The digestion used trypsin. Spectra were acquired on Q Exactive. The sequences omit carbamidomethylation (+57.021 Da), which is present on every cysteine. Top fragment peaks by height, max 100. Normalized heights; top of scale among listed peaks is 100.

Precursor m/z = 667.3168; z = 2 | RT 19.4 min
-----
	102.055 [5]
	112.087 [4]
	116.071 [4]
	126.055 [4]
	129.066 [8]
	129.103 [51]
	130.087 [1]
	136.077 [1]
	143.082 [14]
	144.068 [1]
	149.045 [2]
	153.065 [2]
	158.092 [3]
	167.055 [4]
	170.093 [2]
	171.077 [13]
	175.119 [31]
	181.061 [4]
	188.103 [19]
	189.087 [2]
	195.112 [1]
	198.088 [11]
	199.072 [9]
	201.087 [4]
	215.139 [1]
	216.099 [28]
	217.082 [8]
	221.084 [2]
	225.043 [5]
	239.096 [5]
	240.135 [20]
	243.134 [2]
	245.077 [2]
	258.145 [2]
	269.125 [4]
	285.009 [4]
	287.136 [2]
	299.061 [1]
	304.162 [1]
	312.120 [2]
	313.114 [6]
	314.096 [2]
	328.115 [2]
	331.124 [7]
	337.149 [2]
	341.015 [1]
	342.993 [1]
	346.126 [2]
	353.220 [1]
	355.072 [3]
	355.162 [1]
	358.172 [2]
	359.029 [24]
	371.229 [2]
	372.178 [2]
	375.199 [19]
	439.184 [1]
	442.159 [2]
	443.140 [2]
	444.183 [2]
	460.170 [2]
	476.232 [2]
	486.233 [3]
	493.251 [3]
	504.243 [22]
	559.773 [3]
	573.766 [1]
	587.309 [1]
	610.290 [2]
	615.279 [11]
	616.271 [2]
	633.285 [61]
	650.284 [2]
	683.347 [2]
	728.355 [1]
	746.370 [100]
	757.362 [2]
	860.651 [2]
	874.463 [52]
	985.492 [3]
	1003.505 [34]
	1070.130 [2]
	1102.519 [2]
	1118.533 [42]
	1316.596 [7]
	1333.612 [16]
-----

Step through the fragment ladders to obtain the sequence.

Taking the precursor at m/z 667.3168 with its charge of 2+, we get a neutral mass of 1332.619 Da.

The y series goes from the C-terminus, and its starting value is water plus a proton (19.018):
y1 175.119: +156.101 = R
y2 304.162: +129.043 = E
y3 375.199: +71.037 = A
y4 504.243: +129.044 = E
y5 633.285: +129.042 = E
y6 746.370: +113.085 = L/I
y7 874.463: +128.093 = K
y8 1003.505: +129.042 = E
y9 1118.533: +115.028 = D
From the end of the y ladder to the whole peptide (MH+): 215.09 = maybe N + T, or Q + S; order not shown

b ladder, read from the N-terminal end, beginning with a proton (1.007):
b2 216.099: +215.092 = maybe N + T, or Q + S; order not shown
b3 331.124: +115.025 = D
b4 460.170: +129.046 = E

Together the steps give [215.092 Da]DEKLEEAER, with each open stretch written as its mass. L = Leu or Ile.

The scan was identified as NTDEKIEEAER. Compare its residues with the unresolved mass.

NT accounts for the 215.092 gap (calc. 215.091).
The peptide's calculated mass is 1332.616 Da.

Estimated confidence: 0.99
What each peak is:
* 175.119 = y1
* 304.162 = y2
* 375.199 = y3
* 504.243 = y4
* 633.285 = y5
* 746.370 = y6
* 874.463 = y7
* 1003.505 = y8
* 1118.533 = y9
* 559.773 = y9 2+
* 610.290 = y10 2+
* 216.099 = b2
* 331.124 = b3
* 460.170 = b4
* 158.092 = y1-NH3
* 287.136 = y2-NH3
* 358.172 = y3-NH3
* 486.233 = y4-H2O
* 615.279 = y5-H2O
* 728.355 = y6-H2O
* 985.492 = y8-H2O
* 493.251 = y8-H2O 2+
* 198.088 = b2-H2O
* 199.072 = b2-NH3
* 313.114 = b3-H2O
* 314.096 = b3-NH3
* 442.159 = b4-H2O
* 443.140 = b4-NH3
* 188.103 = a2
* 189.087 = int. TD-CO
* 201.087 = int. EA
* 215.139 = int. IE-CO
* 217.082 = int. TD
* 240.135 = int. EK-H2O
* 243.134 = int. IE
* 245.077 = int. DE
* 258.145 = int. EK
* 328.115 = int. TDE-H2O
* 346.126 = int. TDE
* 353.220 = int. EKI-H2O
* 371.229 = int. EKI
* 372.178 = int. IEE
* 102.055 = imm. E
* 112.087 = imm. R-NH3